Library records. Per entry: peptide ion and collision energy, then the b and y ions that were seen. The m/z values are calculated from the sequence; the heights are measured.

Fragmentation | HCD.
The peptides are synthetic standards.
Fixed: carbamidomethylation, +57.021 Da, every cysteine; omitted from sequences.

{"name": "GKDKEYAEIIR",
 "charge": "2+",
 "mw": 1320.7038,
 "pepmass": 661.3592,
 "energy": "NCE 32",
 "peakList": [[893.4727, 100, "y7"], [764.4301, 92, "y6"], [1136.5946, 58, "y9"], [1021.5677, 44, "y8"], [186.1237, 37, "b2"], [601.3668, 36, "y5"], [301.1506, 34, "b3"], [568.8010, 27, "y9^2"], [175.1190, 25, "y1"], [429.2456, 18, "b4"], [511.2875, 14, "y8^2"], [401.2871, 13, "y3"], [558.2882, 13, "b5"], [632.8484, 12, "y10^2"], [530.3297, 10, "y4"], [288.2030, 8, "y2"], [721.3515, 6, "b6"], [792.3887, 5, "b7"], [1034.5153, 5, "b9"], [921.4312, 4, "b8"], [301.1870, 3, "y5^2"], [517.7613, 3, "b9^2"], [1147.5994, 3, "b10"]]}

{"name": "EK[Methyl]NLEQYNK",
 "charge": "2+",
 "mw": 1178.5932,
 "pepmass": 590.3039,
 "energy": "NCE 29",
 "peakList": [[525.7825, 100, "y8^2"], [908.4472, 61, "y7"], [261.1557, 53, "y2"], [756.3887, 50, "b6"], [1033.4949, 46, "b8"], [147.1128, 45, "y1"], [628.3301, 42, "b5"], [919.4520, 19, "b7"], [681.3203, 18, "y5"], [424.2191, 13, "y3"]]}

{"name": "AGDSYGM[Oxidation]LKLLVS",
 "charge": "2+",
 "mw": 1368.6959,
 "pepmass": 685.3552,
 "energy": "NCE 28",
 "peakList": [[1165.5922, 100, "b11"], [205.1183, 66, "y2"], [1052.5081, 61, "b10"], [583.2997, 52, "b11^2"], [526.7577, 41, "b10^2"], [876.5223, 37, "y8"], [244.0928, 23, "b3"], [811.3291, 20, "b8"], [331.1248, 19, "b4"], [939.4241, 19, "b9"], [632.8339, 18, "b12^2"], [1039.5856, 13, "y9"], [494.1881, 11, "b5"], [470.2157, 9, "b9^2"], [559.3813, 9, "y5"], [129.0659, 8, "b2"], [698.2450, 8, "b7"], [106.0499, 7, "y1"], [819.5009, 5, "y7"], [318.2024, 3, "y3"]]}